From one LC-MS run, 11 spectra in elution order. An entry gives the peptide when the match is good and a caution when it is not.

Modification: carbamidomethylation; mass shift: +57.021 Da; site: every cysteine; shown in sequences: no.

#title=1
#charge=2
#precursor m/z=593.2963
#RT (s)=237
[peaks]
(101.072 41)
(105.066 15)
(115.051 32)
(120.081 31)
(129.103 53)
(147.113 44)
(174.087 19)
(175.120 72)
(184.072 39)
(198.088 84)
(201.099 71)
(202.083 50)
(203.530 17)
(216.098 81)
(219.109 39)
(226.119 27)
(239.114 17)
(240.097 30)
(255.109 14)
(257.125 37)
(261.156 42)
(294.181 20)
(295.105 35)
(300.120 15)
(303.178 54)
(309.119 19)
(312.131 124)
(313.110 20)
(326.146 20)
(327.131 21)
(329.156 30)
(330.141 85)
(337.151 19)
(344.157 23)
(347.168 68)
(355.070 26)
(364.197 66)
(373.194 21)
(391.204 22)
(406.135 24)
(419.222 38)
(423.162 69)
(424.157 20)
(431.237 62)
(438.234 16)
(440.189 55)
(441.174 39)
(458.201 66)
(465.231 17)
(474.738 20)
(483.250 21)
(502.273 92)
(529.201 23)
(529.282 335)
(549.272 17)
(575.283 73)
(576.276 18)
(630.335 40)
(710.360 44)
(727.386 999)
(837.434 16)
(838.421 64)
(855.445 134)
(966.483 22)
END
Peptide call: GGSQQPQAQQR selected as M+1 [99%]
Backbone bonds with an ion: 9 of 10; Protein match: Sorbin and SH3 domain-containing protein 1 (SORBS1, Q9BX66); Taxon: Homo sapiens
Peak labels: y1 175.120; y2 303.178; y3 431.237; y4 502.273; y5 630.335; y6 727.386; y6++ 364.197; y7 855.445; b2 115.051; b3 202.083; b4 330.141; b5 458.201; y6-NH3 710.360; y7-NH3 838.421; y8-NH3 966.483; b3-H2O 184.072; b4-H2O 312.131; b5-H2O 440.189; b5-NH3 441.174; a3 174.087; internal-SQ-H2O 198.088; internal-SQ 216.098; internal-QP 226.119; internal-QQ 257.125; internal-SQQ-H2O 326.146; internal-SQQ 344.157; imm Q 101.072

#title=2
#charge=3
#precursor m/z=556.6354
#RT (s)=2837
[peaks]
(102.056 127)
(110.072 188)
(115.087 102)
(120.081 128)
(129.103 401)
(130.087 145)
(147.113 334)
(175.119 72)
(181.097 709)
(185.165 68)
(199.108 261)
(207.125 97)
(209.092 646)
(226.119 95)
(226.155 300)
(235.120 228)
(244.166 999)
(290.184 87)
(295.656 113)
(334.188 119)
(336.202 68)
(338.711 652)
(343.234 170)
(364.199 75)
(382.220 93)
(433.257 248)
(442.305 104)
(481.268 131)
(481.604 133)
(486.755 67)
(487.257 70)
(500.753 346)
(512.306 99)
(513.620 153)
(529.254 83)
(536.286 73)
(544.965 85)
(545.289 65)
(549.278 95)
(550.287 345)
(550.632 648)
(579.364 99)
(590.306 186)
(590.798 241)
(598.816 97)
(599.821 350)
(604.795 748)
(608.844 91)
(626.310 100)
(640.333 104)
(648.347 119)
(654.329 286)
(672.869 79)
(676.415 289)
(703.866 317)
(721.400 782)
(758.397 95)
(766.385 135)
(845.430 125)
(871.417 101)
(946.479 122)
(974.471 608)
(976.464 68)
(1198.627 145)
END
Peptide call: EPPQRPASEPHVVPK [99%]
Backbone bonds with an ion: 10 of 14; Protein match: Titin (TTN, Q8WZ42); Taxon: Homo sapiens
Peak labels: y1 147.113; y2 244.166; y3 343.234; y4 442.305; y5 579.364; y5++ 290.184; y6 676.415; y6++ 338.711; y11++ 608.844; y12++ 672.869; y13++ 721.400; y13+++ 481.268; y14+++ 513.620; y1-H2O 129.103; y1-NH3 130.087; y2-H2O 226.155; b2-H2O 209.092; b5-H2O 590.306; b5-H2O++ 295.656; b7-H2O 758.397; b8-H2O 845.430; b9-H2O 974.471; b11-H2O++ 604.795; b12-H2O++ 654.329; b13-H2O++ 703.866; a1 102.056; a2 199.108; prec-H2O+++ 550.632; internal-PH-CO 207.125; internal-PQ 226.119; internal-PH 235.120; internal-PHV 334.188; internal-HVV 336.202; internal-PQR 382.220; internal-PHVV 433.257; imm H 110.072; y13+++ isotope 481.604

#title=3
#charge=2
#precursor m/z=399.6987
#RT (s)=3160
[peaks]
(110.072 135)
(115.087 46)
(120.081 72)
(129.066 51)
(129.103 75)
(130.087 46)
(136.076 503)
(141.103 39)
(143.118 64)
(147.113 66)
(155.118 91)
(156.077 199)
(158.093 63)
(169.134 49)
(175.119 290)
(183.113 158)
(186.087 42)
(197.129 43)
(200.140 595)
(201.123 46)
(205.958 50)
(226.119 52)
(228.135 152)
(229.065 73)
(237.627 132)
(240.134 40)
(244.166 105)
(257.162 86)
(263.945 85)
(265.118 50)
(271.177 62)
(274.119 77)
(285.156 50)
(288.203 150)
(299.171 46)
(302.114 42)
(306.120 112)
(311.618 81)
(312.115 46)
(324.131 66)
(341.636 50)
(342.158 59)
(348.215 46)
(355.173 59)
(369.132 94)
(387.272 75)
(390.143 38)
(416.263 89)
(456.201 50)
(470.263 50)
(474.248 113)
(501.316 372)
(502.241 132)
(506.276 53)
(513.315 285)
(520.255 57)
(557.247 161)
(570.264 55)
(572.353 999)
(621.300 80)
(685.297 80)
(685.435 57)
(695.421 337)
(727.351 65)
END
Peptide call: AGLTNWH [85%]
Backbone bonds with an ion: 6 of 6; Protein match: Histone-lysine N-methyltransferase SMYD1 (SMYD1, Q8NB12); Taxon: Homo sapiens
Peak labels: y1 156.077; y2 342.158; y3 456.201; y4 557.247; y6 727.351; b2 129.066; y6-H2O++ 355.173; imm H 110.072

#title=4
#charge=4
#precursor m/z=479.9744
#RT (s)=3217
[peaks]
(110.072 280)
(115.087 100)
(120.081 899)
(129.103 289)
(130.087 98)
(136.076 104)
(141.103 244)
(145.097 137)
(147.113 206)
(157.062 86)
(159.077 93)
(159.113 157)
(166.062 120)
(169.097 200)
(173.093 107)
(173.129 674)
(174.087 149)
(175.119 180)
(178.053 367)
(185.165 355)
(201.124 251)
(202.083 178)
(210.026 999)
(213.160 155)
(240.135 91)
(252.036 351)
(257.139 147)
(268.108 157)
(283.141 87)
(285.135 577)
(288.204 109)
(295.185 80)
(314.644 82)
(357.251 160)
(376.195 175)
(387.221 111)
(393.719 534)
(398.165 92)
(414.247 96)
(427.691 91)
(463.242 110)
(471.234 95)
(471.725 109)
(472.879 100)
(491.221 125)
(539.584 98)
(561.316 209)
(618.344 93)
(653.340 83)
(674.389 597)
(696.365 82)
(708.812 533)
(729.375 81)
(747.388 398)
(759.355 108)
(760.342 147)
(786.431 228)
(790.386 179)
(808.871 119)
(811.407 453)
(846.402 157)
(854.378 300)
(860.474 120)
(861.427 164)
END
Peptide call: NSVSLSW[+31.9898]EKPEHDGGSR [85%]
Backbone bonds with an ion: 8 of 16; Protein match: Titin (TTN, Q8WZ42); Taxon: Homo sapiens
Peak labels: y1 175.119; y4 376.195; y5 491.221; y6++ 314.644; y8 854.378; y8++ 427.691; y12++ 708.812; y12+++ 472.879; y14++ 808.871; y14+++ 539.584; b2 202.083; b3-H2O 283.141; a2 174.087; imm H 110.072

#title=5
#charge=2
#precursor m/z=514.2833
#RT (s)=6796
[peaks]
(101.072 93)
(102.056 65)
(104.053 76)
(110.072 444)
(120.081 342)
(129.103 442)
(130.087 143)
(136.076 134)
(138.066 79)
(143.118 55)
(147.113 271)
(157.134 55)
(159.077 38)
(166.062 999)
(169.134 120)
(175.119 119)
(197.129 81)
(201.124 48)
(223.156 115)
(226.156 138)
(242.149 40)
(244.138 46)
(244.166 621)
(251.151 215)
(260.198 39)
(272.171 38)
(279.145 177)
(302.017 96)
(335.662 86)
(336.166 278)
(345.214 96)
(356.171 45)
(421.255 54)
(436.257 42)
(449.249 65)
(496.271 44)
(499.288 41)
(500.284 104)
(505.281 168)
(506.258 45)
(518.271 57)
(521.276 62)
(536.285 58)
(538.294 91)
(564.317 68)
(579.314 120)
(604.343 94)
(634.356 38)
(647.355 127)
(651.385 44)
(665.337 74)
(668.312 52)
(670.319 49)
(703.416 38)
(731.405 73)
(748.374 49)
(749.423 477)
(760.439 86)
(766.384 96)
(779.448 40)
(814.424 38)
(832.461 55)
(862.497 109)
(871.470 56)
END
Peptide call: [+27.9949]-HIGISFTPK [90%]
Backbone bonds with an ion: 8 of 8; Protein match: Filamin-C (FLNC, Q14315); Taxon: Homo sapiens
Peak labels: y1 147.113; y2 244.166; y3 345.214; y5 579.314; y7 749.423; y8 862.497; b1 166.062; b2 279.145; b3 336.166; b4 449.249; b5 536.285; y1-H2O 129.103; y1-NH3 130.087; y2-H2O 226.156; y7-H2O 731.405; b5-H2O 518.271; b6-H2O 665.337; b7-H2O 766.384; a1 138.066; a2 251.151; a4 421.255; prec-H2O++ 505.281; internal-IS 201.124; imm H 110.072; imm F 120.081

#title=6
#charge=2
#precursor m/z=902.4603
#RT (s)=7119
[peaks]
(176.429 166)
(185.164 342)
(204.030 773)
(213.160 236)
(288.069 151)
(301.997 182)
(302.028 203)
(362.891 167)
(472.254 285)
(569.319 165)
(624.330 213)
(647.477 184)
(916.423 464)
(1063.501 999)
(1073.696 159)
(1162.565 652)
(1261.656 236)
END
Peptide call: LVEGGSVVFGCQVGGNPK [90%]
Backbone bonds with an ion: 6 of 17; Protein match: Titin (TTN, Q8WZ42); Taxon: Homo sapiens
Peak labels: y5 472.254; y9 916.423; y10 1063.501; y11 1162.565; y12 1261.656; b2 213.160; b7-H2O 624.330; a2 185.164

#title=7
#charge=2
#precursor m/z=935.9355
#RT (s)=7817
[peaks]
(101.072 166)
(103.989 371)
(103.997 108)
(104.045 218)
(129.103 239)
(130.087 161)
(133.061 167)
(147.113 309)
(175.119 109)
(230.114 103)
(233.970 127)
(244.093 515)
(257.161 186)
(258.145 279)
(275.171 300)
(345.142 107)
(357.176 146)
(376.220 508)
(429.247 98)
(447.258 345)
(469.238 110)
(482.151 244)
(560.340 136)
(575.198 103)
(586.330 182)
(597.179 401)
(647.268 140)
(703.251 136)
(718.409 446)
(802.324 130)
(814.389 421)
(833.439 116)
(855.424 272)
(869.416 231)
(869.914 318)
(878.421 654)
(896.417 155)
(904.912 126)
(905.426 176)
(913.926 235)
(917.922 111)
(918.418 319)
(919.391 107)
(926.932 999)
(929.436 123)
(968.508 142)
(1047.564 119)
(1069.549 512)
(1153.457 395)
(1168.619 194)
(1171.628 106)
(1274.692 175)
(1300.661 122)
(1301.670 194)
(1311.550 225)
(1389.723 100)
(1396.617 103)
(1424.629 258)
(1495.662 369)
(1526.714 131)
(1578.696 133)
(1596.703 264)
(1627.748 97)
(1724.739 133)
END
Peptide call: DQTDDQVTIDSALATQK + a sodium ion in place of a proton (+21.982 Da) (site open) [90%]
Protein match: Isocitrate dehydrogenase [NADP], mitochondrial (IDH2, P48735); Taxon: Homo sapiens
Peak labels: y1 147.113; y2 275.171; y3 376.220; y4 447.258; y5 560.340; y7 718.409; y8 855.424; y9 968.508; y10 1069.549; y11 1168.619; y14 1526.714; y15++ 814.389; y16++ 878.421; b2 244.093; b3 345.142; b5 575.198; b6 703.251; b7 802.324; b10 1153.457; b12 1311.550; b13 1424.629; b14 1495.662; b15 1596.703; b16 1724.739; y1-H2O 129.103; y1-NH3 130.087; y2-H2O 257.161; y2-NH3 258.145; y4-H2O 429.247; y16-H2O++ 869.416; y16-NH3++ 869.914; b15-H2O 1578.696; a13 1396.617; prec-H2O++ 926.932; internal-QT 230.114; imm Q 101.072

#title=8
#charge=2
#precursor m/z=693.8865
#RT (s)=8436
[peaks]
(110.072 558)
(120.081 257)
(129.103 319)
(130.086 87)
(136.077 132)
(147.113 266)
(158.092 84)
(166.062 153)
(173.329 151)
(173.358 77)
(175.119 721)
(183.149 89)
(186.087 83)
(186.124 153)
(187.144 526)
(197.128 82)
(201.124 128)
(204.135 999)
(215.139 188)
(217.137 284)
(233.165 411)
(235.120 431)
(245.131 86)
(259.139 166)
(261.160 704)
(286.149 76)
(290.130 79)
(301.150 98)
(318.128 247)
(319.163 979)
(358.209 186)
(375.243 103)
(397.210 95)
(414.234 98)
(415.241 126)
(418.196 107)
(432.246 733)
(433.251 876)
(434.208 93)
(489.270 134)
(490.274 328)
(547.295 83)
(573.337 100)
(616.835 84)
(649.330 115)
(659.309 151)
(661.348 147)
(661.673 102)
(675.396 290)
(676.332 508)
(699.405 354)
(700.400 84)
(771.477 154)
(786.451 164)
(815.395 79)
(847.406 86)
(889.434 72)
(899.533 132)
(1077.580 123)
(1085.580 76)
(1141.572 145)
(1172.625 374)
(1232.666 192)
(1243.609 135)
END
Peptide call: TISGEIDVNVIAR [80%]
Peak labels: y1 175.119; y7 786.451; y8 899.533; y11 1172.625; b2 215.139; y1-NH3 158.092; b2-H2O 197.128; a2 187.144

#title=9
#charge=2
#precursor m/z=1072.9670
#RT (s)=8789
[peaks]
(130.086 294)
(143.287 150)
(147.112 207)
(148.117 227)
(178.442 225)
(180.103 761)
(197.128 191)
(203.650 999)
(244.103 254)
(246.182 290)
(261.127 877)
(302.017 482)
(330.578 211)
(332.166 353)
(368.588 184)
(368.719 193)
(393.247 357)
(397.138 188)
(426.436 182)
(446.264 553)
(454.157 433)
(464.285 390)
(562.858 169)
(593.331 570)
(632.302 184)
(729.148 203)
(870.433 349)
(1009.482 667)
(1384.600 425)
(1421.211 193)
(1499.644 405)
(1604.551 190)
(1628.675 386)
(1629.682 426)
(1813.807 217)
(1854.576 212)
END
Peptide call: LM[+15.9949]AGQEDSN[-17.0265]GCINYEAFVK [70%]
Peak labels: y1 147.112; y2 246.182; y3 393.247; y4 464.285; y5 593.331; y7 870.433; y12 1384.600; y13 1499.644; y14 1628.675; b2 261.127; b3 332.166; y1-NH3 130.086; b2-CH4SO 197.128; y14 isotope 1629.682

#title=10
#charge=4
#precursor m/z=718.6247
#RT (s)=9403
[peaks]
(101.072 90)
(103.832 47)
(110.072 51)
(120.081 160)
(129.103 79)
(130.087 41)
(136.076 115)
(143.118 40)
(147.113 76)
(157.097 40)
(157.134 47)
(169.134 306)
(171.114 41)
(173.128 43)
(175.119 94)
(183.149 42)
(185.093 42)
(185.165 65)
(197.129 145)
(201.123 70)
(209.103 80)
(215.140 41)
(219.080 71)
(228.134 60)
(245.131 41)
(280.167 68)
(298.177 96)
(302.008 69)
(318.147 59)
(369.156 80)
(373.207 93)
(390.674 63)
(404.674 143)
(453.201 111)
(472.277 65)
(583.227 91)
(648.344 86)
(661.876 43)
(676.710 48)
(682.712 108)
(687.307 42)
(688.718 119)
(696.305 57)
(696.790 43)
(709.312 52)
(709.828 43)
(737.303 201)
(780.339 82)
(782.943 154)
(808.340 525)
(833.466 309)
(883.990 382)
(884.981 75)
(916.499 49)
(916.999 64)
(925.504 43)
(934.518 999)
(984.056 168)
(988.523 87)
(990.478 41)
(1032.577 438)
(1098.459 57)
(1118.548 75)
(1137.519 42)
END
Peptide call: AHN[+0.9840]MAGPGAPVTTTEPVTVQEILQRPR [85%]
Backbone bonds with an ion: 10 of 26; Protein match: Myosin-binding protein C, cardiac-type (MYBPC3, Q14896); Taxon: Homo sapiens
Peak labels: y1 175.119; y13++ 782.943; y14++ 833.466; y15++ 883.990; y16++ 934.518; y17++ 984.056; y18++ 1032.577; y18+++ 688.718; b2 209.103; b6 583.227; b8 737.303; b8++ 369.156; b9 808.340; b9++ 404.674; b10++ 453.201; y16-H2O++ 925.504; b15-H2O++ 709.828; a8 709.312; internal-PV-CO 169.134; internal-VT-CO 173.128; internal-PV 197.129; internal-VT 201.123; internal-VQ 228.134; internal-PVT-H2O 280.167; internal-PVT 298.177; imm Q 101.072; imm H 110.072

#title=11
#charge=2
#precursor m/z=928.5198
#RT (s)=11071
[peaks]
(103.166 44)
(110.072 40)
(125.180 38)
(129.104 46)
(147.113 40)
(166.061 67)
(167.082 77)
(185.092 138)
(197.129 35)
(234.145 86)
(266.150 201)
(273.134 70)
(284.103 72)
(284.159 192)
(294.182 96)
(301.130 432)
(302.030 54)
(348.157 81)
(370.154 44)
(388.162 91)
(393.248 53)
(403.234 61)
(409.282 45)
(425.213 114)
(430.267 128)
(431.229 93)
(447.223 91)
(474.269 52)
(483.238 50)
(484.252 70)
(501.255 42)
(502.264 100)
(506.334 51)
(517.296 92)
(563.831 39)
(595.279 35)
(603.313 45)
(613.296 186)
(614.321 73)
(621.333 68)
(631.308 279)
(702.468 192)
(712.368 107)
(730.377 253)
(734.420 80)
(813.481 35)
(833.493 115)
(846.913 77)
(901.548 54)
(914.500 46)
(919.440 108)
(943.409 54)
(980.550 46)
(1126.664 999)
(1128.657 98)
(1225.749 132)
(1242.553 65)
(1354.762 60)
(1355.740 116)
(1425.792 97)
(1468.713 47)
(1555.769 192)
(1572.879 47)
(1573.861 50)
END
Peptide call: PSVFAEVPQAQPVLVFK [99%]
Backbone bonds with an ion: 11 of 16; Protein match: Aspartate aminotransferase, cytoplasmic (GOT1, P17174); Taxon: Homo sapiens
Peak labels: y1 147.113; y2 294.182; y3 393.248; y4 506.334; y8 901.548; y10 1126.664; y10++ 563.831; y11 1225.749; y12 1354.762; y13 1425.792; y14 1572.879; b2 185.092; b3 284.159; b4 431.229; b5 502.264; b6 631.308; b7 730.377; y1-H2O 129.104; y7-NH3 813.481; b2-H2O 167.082; b3-H2O 266.150; b5-H2O 484.252; b6-H2O 613.296; b7-H2O 712.368; a4 403.234; a5 474.269; a6 603.313; internal-VP 197.129; internal-FAE 348.157; internal-PVLV 409.282; internal-PQAQ 425.213; internal-VFAE 447.223; internal-PQAQPV 621.333

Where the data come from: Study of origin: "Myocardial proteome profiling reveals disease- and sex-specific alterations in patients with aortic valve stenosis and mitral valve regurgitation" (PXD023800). The sample was prepared from Homo sapiens. Experimental condition: run type: pooled QC; method: Q Exactive HF-X, label-free data-dependent acquisition, unfractionated. For digestion, trypsin was used. Tandem mass spectra were obtained by HCD.